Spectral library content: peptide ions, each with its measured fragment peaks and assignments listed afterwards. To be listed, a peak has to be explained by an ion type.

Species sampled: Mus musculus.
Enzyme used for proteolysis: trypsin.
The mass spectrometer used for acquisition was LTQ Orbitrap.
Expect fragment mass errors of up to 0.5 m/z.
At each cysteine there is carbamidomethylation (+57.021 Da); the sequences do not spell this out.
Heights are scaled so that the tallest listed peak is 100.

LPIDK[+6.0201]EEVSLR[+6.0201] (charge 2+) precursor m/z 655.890
306.35;5 = b3-H2O
381.26;5 = y3
439.20;13 = b4
480.35;9 = y4
550.82;9 = y9^2+
573.53;6 = b5
599.31;70 = y10^2+
609.33;14 = y5
610.39;7 = y5 isotope
646.79;100 = precursor-H2O^2+
684.53;3 = b6-H2O
702.49;3 = b6
738.51;25 = y6
739.44;1 = y6 isotope
831.51;4 = b7
872.51;25 = y7
873.58;2 = y7 isotope
930.69;4 = b8
987.65;22 = y8
988.60;2 = y8 isotope
1017.70;2 = b9
1100.81;11 = y9
1101.85;2 = y9 isotope
1130.60;4 = b10
Estimated probability: 99%

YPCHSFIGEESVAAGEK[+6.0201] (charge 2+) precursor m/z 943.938
667.31;3 = y7
733.66;9 = y14^2+
813.97;3 = y15^2+
853.58;20 = y16-H2O^2+
905.58;4 = b7
925.47;100 = y9
926.55;24 = y9 isotope
982.49;11 = y10
1477.71;2 = b13
1548.87;2 = b14
Estimated probability: 99%

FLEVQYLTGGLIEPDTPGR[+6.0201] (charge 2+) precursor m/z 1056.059
335.29;6 = y3
436.42;18 = y4
630.53;4 = y6-H2O
631.52;2 = y6-H2O isotope
648.41;100 = y6
649.58;11 = y6 isotope
759.37;7 = y7-H2O
777.41;63 = y7
778.40;6 = y7 isotope
890.58;19 = y8
891.70;3 = y8 isotope
893.43;3 = b7
994.60;5 = b8
1003.80;8 = y9
1004.73;3 = y9 isotope
1033.52;5 = b9-H2O
1117.56;15 = y11
1118.72;2 = y11 isotope
1203.63;7 = b11-H2O
1218.75;9 = y12
1221.71;17 = b11
1222.67;7 = b11 isotope
1331.79;4 = y13
1334.67;55 = b12
1335.70;25 = b12 isotope
1445.76;13 = b13-H2O
1463.71;77 = b13
1464.81;41 = b13 isotope
1494.89;4 = y14
1495.98;3 = y14 isotope
1623.07;3 = y15
1776.80;14 = b16
1777.76;5 = b16 isotope
Estimated probability: 99%